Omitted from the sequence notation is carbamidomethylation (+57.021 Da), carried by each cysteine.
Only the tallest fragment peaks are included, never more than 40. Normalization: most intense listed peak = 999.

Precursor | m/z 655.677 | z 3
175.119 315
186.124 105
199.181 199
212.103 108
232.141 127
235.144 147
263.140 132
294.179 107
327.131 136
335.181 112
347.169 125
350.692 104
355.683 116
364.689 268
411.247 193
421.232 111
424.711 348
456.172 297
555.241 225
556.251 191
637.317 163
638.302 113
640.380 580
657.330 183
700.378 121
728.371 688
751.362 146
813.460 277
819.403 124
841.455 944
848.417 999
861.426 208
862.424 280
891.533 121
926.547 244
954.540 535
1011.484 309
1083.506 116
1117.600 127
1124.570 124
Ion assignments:
  294.179 y2
  637.317 y5
  751.362 y6
  848.417 y7
  424.711 y7^2
  1011.484 y8
  1124.570 y9
  657.330 b6
  728.371 b7
  364.689 b7^2
  841.455 b8
  421.232 b8^2
  954.540 b9
  1117.600 b10
  355.683 b7-H2O^2
  700.378 a7
  813.460 a8
  926.547 a9
  212.103 internal PN
  327.131 internal PND
  456.172 internal PNDE
  555.241 internal PNDEV
Peptide: TSRPNTAILYPNDEVFK (99%)
Mods: none; Formula: C88H137N23O28; Explained intensity: 67%; Source protein: transketolase (692848, Q2F645); Protein positions: 472-488

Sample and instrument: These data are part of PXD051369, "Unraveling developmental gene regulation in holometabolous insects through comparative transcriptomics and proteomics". The analysed material came from Bombyx mori. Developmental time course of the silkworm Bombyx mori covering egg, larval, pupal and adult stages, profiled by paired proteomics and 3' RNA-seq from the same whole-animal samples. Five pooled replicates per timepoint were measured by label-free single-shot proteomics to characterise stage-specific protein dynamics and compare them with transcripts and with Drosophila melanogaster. Experimental condition: material: whole animal; time: pupa, day 3 post-pupation; stage: pupa. Enzyme used for proteolysis: trypsin. Recorded with HCD fragmentation (instrument: Orbitrap Exploris 480).